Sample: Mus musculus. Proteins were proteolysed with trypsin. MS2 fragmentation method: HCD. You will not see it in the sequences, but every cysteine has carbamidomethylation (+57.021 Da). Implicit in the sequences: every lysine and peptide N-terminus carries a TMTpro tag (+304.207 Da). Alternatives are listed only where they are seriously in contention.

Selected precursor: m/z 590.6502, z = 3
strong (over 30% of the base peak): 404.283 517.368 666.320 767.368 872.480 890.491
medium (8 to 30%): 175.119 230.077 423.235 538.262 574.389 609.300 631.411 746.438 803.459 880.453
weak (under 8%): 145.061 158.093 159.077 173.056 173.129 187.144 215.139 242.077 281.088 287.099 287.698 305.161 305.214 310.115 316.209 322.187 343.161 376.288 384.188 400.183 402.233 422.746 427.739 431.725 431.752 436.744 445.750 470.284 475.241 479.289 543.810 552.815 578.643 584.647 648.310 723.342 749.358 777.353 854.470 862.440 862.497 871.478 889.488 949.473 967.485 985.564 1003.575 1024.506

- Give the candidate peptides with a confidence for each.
  1) VIGGDGSLTGADTFR (very high, 99%)

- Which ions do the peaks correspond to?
  145.061	internal GS
158.093	y1-NH3
159.077	internal TG
173.056	internal GD
175.119	y1
187.144	internal LT-CO
215.139	internal LT
230.077	internal GGD
287.099	internal GGDG
305.161	y2-NH3
305.214	cleaved tag
322.187	y2
343.161	internal IGGD
376.288	a1
384.188	y7 2+
404.283	b1
423.235	y3
431.725	y8-H2O 2+
475.241	y9-H2O 2+
517.368	b2
538.262	y4
574.389	b3
584.647	precursor-H2O 3+
609.300	y5
631.411	b4
648.310	y6-H2O
666.320	y6
746.438	b5
749.358	y7-H2O
767.368	y7
803.459	b6
862.440	y8-H2O
862.497	a7
872.480	b7-H2O
880.453	y8
890.491	b7
949.473	y9-H2O
967.485	y9
985.564	b8-H2O
1003.575	b8
1024.506	y10